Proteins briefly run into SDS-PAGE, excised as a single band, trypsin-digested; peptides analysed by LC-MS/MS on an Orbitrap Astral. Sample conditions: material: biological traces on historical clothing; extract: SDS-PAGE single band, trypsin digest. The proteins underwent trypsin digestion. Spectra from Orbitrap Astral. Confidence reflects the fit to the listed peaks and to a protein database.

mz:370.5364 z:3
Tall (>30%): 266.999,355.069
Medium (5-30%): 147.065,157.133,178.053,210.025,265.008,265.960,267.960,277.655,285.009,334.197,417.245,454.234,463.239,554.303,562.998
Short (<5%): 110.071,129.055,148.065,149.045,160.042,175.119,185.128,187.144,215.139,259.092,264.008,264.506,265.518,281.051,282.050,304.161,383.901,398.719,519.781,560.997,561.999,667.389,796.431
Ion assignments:
* 157.133 = a2
* 454.234 = y7-H2O++
* 463.239 = y7++
* 417.245 = y3
* 334.197 = y5++
* 277.655 = y4++
* 554.303 = y4
* 175.119 = y1
* 110.071 = immonium H
* 398.719 = y6++
* 185.128 = b2
* 304.161 = y2
* 796.431 = y6
* 667.389 = y5
* 519.781 = y8++
Match: ALEELHLER (confidence 99%)
Modifications: none | Molecular formula: C48H80N14O16 | Calculated monoisotopic mass: 1108.5877 Da | Backbone bonds with an ion: 8 of 8 | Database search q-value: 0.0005 | Stretches of unproven order: none